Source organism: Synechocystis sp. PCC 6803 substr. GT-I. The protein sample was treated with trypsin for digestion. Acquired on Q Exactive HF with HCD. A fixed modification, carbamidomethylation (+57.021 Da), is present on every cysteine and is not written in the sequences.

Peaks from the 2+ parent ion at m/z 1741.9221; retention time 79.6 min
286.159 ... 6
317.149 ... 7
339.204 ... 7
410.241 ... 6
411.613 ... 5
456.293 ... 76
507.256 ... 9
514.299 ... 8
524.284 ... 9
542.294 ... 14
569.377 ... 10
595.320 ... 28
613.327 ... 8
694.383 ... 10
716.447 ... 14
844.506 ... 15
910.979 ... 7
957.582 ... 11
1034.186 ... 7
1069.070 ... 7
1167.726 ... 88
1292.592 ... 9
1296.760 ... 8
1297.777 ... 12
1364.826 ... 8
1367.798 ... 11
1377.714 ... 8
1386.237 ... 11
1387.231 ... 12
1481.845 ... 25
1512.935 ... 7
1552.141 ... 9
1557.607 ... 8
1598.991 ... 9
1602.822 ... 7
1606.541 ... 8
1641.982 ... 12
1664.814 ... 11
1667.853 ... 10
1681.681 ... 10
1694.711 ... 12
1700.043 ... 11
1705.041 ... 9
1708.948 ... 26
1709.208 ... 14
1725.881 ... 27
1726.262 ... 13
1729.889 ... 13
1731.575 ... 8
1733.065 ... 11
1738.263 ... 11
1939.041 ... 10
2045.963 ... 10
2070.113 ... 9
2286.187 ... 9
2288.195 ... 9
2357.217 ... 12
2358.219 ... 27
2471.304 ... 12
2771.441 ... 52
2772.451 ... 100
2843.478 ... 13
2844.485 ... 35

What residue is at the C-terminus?
R, that is, arginine.

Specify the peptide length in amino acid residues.
It contains 33 residues.

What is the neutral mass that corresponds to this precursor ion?
3481.830 Da = 2 × (m/z − 1.00728).

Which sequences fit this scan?
GVTVNAVAPGFIATDMTENLNAEPILQFIPLAR (prob. 0.90); else GVTVNAAVPGFIATDMTENLNAEPILQFIPLAR (prob. 0.05)
The peaks leave doubt about the order of one residue pair.

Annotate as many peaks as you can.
{"b4-18": 339.204, "y4": 456.293, "a6": 514.299, "b6-18": 524.284, "b6": 542.294, "y5": 569.377, "b8-18": 694.383, "y6": 716.447, "y7": 844.506, "y8": 957.582, "y10": 1167.726, "y11": 1296.760, "y12": 1367.798, "y25-17^2+": 1377.714, "y25^2+": 1386.237, "y13": 1481.845, "y15": 1708.948, "y17": 1939.041, "y18": 2070.113, "y20": 2286.187, "y21": 2357.217, "y21 iso1": 2358.219, "y25": 2771.441, "y25 iso1": 2772.451}